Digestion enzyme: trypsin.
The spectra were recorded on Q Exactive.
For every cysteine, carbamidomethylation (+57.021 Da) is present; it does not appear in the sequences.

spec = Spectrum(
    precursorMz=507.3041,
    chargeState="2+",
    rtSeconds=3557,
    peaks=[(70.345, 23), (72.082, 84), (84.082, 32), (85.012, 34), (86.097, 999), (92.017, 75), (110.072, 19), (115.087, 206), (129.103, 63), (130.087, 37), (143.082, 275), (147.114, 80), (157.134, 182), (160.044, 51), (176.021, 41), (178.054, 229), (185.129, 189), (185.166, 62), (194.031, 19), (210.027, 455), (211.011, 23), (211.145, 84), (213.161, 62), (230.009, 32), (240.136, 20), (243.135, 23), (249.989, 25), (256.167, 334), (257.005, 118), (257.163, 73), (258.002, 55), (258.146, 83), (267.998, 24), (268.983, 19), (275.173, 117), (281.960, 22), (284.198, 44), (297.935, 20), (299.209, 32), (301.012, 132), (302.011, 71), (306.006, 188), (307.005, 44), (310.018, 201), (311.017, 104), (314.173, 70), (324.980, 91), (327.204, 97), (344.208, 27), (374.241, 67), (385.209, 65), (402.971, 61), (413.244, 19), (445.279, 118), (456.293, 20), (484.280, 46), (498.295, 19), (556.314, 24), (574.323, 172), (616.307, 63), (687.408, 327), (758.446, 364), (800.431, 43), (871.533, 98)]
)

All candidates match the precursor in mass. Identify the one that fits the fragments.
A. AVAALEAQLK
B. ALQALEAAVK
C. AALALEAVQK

Chosen: C (AALALEAVQK).

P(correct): 99%
What each peak is:
| m/z | ion |
|---|---|
| 72.082 | Imm-V |
| 84.082 | Imm-K-NH3 |
| 86.097 | Imm-L/I |
| 115.087 | a2 |
| 129.103 | y1-H2O |
| 130.087 | y1-NH3 |
| 143.082 | b2 |
| 147.114 | y1 |
| 157.134 | int. AL-CO |
| 185.129 | int. AL |
| 243.135 | int. LE |
| 256.167 | b3 |
| 257.163 | y2-H2O |
| 258.146 | y2-NH3 |
| 275.173 | y2 |
| 299.209 | a4 |
| 314.173 | int. ALE |
| 327.204 | b4 |
| 344.208 | y6++ |
| 374.241 | y3 |
| 385.209 | int. ALEA |
| 413.244 | int. LEAV |
| 445.279 | y4 |
| 556.314 | y5-H2O |
| 574.323 | y5 |
| 687.408 | y6 |
| 758.446 | y7 |
| 871.533 | y8 |